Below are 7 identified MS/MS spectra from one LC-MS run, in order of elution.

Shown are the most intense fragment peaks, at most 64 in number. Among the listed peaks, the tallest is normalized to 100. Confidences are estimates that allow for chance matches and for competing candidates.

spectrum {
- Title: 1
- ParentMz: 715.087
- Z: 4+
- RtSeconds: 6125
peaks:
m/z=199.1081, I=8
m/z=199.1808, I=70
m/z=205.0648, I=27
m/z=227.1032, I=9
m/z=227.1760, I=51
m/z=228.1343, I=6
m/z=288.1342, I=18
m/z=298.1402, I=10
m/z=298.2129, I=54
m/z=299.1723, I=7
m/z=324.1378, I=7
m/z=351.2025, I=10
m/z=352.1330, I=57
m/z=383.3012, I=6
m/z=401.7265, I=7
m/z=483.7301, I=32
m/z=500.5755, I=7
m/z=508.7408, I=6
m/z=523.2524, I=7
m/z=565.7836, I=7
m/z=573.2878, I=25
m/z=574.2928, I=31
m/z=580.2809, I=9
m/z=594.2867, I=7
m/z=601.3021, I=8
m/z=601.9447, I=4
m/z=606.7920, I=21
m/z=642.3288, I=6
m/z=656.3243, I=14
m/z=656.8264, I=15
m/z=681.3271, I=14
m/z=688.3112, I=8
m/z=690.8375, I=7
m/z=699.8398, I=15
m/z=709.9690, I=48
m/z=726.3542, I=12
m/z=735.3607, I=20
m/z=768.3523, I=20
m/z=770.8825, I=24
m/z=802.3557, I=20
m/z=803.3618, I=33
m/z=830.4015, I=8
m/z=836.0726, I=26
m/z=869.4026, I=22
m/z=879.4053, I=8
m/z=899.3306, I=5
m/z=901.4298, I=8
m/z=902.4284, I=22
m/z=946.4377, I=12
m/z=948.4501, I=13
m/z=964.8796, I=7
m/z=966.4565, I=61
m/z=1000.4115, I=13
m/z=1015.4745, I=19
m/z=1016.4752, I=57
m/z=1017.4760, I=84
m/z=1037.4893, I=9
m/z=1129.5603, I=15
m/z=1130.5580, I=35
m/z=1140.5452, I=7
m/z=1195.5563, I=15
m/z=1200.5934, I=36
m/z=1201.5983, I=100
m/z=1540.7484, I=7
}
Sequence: M[+15.9949]GFPEAASSFRTHQVSAAPTSSAGDGFK (very likely, 90%)
Protein: Sterol carrier protein 2 (Scp2, P32020) | Protein positions: 405-432
Interpreted peaks: 205.0648 is b2, 288.1342 is b3-CH4SO, 298.1402 is internal-PEA, 324.1378 is a3, 351.2025 is y3, 352.1330 is b3, 483.7301 is y10++, 523.2524 is y5, 594.2867 is y6, 681.3271 is y7, 768.3523 is y8, 836.0726 is y25+++, 869.4026 is y9, 946.4377 is b18++, 948.4501 is y10-H2O, 966.4565 is y10, 1017.4760 is y20-NH3++, 1037.4893 is y11, 1140.5452 is y23++, 1195.5563 is y13

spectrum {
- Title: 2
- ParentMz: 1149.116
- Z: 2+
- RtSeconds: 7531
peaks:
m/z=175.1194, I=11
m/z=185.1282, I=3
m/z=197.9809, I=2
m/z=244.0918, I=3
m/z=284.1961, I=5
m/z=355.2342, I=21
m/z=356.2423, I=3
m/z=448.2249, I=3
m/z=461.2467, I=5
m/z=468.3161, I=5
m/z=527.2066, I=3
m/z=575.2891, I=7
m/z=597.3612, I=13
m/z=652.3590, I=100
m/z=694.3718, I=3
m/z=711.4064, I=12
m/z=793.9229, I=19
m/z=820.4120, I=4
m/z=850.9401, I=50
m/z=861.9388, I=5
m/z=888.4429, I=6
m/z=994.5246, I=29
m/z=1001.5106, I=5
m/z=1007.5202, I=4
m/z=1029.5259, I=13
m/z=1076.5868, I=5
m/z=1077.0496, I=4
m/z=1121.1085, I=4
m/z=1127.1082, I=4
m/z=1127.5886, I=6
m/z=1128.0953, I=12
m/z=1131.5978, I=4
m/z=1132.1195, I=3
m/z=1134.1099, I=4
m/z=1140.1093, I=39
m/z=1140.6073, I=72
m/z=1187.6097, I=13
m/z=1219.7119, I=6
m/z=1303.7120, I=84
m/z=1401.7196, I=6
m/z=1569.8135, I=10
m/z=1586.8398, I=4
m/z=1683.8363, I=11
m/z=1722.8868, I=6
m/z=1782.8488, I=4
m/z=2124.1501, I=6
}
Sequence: AIVAIENPADVSVISSRNTGQR (very likely, 90%)
Protein: Small ribosomal subunit protein uS2 (Rpsa, P14206) | Protein positions: 64-85
Interpreted peaks: 175.1194 is y1, 185.1282 is b2, 244.0918 is internal-EN, 284.1961 is b3, 355.2342 is b4, 461.2467 is y4, 468.3161 is b5, 575.2891 is y5, 597.3612 is b6, 652.3590 is y12++, 694.3718 is b7-NH3, 711.4064 is b7, 793.9229 is y15++, 850.9401 is y16++, 994.5246 is b10, 1001.5106 is y9-NH3, 1007.5202 is y19++, 1140.1093 is parent-H2O++, 1140.6073 is parent-NH3++, 1187.6097 is y11-NH3, 1303.7120 is y12, 1401.7196 is y13-NH3, 1569.8135 is y15-NH3, 1586.8398 is y15, 1683.8363 is y16-NH3

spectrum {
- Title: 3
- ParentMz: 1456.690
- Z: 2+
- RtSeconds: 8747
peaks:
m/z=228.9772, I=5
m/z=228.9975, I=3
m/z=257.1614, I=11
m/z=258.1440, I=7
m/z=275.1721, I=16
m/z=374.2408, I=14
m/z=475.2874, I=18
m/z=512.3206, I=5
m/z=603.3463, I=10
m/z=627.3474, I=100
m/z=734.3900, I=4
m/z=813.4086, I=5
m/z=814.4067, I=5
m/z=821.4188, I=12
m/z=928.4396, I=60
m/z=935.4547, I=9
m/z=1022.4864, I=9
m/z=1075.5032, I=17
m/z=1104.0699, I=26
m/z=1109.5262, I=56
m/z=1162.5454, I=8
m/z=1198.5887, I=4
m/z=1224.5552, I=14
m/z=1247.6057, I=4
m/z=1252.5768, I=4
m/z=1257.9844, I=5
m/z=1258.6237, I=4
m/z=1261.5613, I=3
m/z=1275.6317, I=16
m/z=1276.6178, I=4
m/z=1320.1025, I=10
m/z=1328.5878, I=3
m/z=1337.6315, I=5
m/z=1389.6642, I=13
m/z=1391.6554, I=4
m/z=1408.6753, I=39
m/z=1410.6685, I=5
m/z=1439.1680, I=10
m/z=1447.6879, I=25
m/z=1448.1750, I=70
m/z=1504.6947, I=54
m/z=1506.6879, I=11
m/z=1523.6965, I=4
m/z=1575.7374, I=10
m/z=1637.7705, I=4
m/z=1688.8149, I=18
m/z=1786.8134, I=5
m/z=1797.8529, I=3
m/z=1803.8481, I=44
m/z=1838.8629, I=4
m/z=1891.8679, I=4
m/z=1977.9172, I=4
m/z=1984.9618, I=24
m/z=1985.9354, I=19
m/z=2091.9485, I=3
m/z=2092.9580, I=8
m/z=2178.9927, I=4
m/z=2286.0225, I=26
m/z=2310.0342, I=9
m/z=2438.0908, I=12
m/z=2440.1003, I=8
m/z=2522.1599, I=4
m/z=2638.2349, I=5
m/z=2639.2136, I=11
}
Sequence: RLLEDGEDFSLNDALDSSNSMQTVQK (near certain, 99%)
Protein: Keratin, type I cytoskeletal 18 (Krt18, P05784) | Protein positions: 375-400
Interpreted peaks: 257.1614 is y2-H2O, 258.1440 is y2-NH3, 275.1721 is y2, 374.2408 is y3, 475.2874 is y4, 512.3206 is b4, 603.3463 is y5, 627.3474 is b5, 734.3900 is y6, 813.4086 is b7, 821.4188 is y7, 928.4396 is b8, 935.4547 is y8, 1022.4864 is y9, 1075.5032 is b9, 1109.5262 is y10, 1162.5454 is b10, 1224.5552 is y11, 1261.5613 is b23-NH3++, 1275.6317 is b11, 1337.6315 is y12, 1389.6642 is b12, 1391.6554 is y13-NH3, 1408.6753 is y13, 1447.6879 is parent-H2O++, 1448.1750 is parent-NH3++, 1504.6947 is b13, 1506.6879 is y14-NH3, 1523.6965 is y14, 1575.7374 is b14, 1637.7705 is y15, 1688.8149 is b15, 1786.8134 is b16-NH3, 1803.8481 is b16, 1977.9172 is b18, 1984.9618 is y18, 2091.9485 is b19, 2178.9927 is b20, 2286.0225 is y21, 2310.0342 is b21, 2438.0908 is b22, 2638.2349 is b24

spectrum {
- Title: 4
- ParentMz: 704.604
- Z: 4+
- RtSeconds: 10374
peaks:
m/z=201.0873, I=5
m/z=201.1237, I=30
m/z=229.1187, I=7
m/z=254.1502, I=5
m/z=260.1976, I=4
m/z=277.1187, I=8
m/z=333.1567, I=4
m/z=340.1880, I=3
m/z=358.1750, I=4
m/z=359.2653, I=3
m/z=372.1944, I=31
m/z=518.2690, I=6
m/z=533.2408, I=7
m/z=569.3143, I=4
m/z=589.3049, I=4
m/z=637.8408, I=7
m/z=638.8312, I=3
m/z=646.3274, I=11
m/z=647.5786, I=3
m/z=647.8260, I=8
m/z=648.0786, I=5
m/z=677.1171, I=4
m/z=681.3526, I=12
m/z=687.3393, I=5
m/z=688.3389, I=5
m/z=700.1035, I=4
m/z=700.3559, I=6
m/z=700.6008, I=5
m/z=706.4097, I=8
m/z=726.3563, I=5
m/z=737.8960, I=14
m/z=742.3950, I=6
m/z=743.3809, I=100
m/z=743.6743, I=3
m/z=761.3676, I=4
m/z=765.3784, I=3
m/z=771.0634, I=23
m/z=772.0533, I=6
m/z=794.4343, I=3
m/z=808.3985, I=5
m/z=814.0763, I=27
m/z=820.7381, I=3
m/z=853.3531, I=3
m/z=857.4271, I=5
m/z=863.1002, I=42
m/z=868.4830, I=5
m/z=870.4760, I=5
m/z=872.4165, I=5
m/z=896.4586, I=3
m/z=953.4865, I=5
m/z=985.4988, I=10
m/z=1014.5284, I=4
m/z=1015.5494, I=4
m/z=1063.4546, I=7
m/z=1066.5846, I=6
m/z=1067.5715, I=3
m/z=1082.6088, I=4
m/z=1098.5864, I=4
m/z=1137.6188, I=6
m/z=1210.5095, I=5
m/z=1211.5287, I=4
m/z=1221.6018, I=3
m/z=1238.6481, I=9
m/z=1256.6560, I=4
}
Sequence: EVFESSRMDFILSHALYC[+57.0215]RDVLK (near certain, 99%)
Protein: UDP-glucose:glycoprotein glucosyltransferase 1 (Uggt1, Q6P5E4) | Protein positions: 863-885
Interpreted peaks: 201.1237 is a2, 229.1187 is b2, 260.1976 is y2, 358.1750 is b3-H2O, 359.2653 is y3, 569.3143 is y9++, 637.8408 is y10++, 647.5786 is y21++++, 647.8260 is y21++++ isotope, 648.0786 is y21++++ 2nd isotope, 681.3526 is y11++, 700.1035 is parent-H2O++++, 700.3559 is parent-NH3++++, 700.6008 is parent-NH3++++ isotope, 737.8960 is y12++, 771.0634 is y19+++, 794.4343 is y13++, 814.0763 is y20+++, 863.1002 is y21+++, 953.4865 is y7, 1063.4546 is b9-H2O, 1066.5846 is y8, 1137.6188 is y9, 1210.5095 is b10-H2O, 1256.6560 is y10-H2O

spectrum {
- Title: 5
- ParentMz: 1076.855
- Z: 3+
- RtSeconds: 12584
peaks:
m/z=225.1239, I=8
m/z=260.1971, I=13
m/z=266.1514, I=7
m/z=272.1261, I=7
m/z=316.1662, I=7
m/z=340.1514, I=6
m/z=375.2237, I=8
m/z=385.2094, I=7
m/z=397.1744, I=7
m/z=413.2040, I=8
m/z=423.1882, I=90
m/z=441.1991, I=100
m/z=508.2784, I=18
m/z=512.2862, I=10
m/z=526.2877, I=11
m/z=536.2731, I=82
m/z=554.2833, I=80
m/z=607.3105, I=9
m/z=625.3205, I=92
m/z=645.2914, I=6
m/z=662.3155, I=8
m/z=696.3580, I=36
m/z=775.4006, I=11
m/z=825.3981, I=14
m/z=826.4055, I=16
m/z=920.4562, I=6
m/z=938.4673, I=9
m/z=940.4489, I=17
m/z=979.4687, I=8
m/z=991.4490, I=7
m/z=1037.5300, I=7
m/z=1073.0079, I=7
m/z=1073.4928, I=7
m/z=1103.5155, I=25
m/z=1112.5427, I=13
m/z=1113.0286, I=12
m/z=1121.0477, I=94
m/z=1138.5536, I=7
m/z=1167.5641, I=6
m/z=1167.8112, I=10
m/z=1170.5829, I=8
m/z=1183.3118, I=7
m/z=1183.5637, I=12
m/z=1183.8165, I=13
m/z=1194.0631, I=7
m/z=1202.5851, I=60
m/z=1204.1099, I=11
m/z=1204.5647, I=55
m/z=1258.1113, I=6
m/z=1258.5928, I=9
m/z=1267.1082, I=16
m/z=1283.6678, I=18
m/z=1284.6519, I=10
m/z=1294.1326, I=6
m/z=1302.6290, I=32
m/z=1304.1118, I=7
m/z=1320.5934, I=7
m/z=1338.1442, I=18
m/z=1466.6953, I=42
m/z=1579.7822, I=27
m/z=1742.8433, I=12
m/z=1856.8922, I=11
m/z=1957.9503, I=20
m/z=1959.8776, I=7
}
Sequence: [-17.0265]-QIDTLAAEYPSVTNYLYVTYNGQEHDIK (near certain, 99%)
Protein: Carbamoyl-phosphate synthase [ammonia], mitochondrial (Cps1, Q8C196) | Protein positions: 943-970
Interpreted peaks: 225.1239 is b2, 260.1971 is y2, 272.1261 is internal-AAE, 340.1514 is b3, 375.2237 is y3, 385.2094 is internal-LAAE, 413.2040 is a4, 423.1882 is b4-H2O, 441.1991 is b4, 512.2862 is y4, 526.2877 is a5, 536.2731 is b5-H2O, 554.2833 is b5, 607.3105 is b6-H2O, 625.3205 is b6, 662.3155 is internal-PSVTNY, 696.3580 is b7, 825.3981 is b8, 826.4055 is y7, 940.4489 is y8, 979.4687 is y16++, 1103.5155 is y9, 1112.5427 is y19-NH3++, 1121.0477 is y19++, 1194.0631 is y20-NH3++, 1202.5851 is y20++, 1204.5647 is y10, 1258.1113 is y21-H2O++, 1258.5928 is y21-NH3++, 1267.1082 is y21++, 1302.6290 is y22++, 1338.1442 is y23++, 1466.6953 is y12, 1579.7822 is y13, 1742.8433 is y14, 1856.8922 is y15, 1957.9503 is y16

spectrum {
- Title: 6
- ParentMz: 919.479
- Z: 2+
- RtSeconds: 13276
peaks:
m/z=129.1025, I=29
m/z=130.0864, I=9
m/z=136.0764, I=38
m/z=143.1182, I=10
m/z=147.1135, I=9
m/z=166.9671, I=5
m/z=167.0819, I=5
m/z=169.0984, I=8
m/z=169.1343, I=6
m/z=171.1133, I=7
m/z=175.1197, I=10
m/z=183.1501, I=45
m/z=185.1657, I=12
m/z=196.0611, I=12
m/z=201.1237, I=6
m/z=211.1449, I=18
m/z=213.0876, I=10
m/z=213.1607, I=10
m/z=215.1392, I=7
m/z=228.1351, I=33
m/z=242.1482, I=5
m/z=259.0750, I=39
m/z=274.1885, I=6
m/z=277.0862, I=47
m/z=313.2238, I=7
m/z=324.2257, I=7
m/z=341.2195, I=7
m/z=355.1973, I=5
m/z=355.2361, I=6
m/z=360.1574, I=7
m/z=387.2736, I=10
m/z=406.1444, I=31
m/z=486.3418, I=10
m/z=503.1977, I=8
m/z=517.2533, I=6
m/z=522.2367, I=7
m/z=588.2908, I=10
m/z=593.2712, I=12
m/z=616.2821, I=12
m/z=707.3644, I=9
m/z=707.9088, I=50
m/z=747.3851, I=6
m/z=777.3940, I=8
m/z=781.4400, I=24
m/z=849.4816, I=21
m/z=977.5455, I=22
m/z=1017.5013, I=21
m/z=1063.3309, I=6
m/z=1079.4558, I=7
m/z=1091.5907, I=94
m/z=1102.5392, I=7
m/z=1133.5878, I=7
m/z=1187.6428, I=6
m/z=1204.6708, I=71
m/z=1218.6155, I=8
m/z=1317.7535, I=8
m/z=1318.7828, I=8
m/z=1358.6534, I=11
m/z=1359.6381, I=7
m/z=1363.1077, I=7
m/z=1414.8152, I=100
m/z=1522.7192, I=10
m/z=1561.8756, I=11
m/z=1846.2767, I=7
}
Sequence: EM[+15.9949]FPIINQFTDVLVR (near certain, 99%)
Protein: Cytochrome P450 3A13 (Cyp3a13, Q64464) | Protein positions: 144-158
Interpreted peaks: 175.1197 is y1, 183.1501 is internal-PI-CO, 185.1657 is internal-VL-CO, 211.1449 is internal-PI, 213.0876 is b2-CH4SO, 213.1607 is internal-VL, 228.1351 is internal-IN, 259.0750 is b2-H2O, 274.1885 is y2, 277.0862 is b2, 341.2195 is internal-IIN, 360.1574 is b3-CH4SO, 387.2736 is y3, 406.1444 is b3-H2O, 486.3418 is y4, 503.1977 is b4-H2O, 616.2821 is b5-H2O, 707.9088 is y12++, 747.3851 is b6, 781.4400 is y13++, 849.4816 is y7, 977.5455 is y8, 1091.5907 is y9, 1187.6428 is y10-NH3, 1204.6708 is y10, 1317.7535 is y11, 1414.8152 is y12, 1561.8756 is y13

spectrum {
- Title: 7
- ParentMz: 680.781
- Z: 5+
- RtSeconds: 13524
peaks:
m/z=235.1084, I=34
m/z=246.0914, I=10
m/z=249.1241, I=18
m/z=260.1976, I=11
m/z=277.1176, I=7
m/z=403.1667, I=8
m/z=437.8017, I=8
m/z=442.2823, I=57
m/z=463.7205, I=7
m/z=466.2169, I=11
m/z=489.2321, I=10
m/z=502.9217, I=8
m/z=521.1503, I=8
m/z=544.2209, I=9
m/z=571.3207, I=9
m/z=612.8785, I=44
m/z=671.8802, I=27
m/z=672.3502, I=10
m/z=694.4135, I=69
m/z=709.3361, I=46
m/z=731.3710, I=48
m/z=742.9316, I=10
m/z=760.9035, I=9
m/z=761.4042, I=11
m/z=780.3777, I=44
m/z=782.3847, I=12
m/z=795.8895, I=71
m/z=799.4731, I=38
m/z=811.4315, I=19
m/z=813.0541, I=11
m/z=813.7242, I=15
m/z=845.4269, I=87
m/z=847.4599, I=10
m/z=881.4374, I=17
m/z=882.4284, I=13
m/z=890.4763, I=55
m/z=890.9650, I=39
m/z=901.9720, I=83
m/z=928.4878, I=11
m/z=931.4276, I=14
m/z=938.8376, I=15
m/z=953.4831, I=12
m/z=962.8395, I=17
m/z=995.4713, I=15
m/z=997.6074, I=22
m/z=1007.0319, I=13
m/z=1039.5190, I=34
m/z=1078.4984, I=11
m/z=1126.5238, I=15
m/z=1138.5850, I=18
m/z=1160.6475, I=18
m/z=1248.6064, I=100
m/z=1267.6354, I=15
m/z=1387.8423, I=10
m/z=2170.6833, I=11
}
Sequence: VKPFVVRDAVIYPILVEFTREVEEEPGLR (very likely, 90%)
Protein: Hypoxia up-regulated protein 1 (Hyou1, Q9JKR6) | Protein positions: 432-460
Interpreted peaks: 249.1241 is internal-FT, 277.1176 is internal-EF, 442.2823 is y4, 571.3207 is y5, 612.8785 is b11++, 694.4135 is b12++, 731.3710 is y12++, 742.9316 is b13++, 795.8895 is y13++, 799.4731 is b14++, 845.4269 is y14++, 901.9720 is y15++, 928.4878 is y8, 1007.0319 is y17++, 1039.5190 is y9-H2O

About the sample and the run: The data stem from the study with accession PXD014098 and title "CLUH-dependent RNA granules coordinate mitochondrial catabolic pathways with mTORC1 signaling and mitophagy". Sample species: Mus musculus. The sample: material: primary hepatocytes; genotype: liver-specific Cluh knockout. Enzyme used for proteolysis: trypsin. Instrument: Q Exactive; fragmentation: HCD.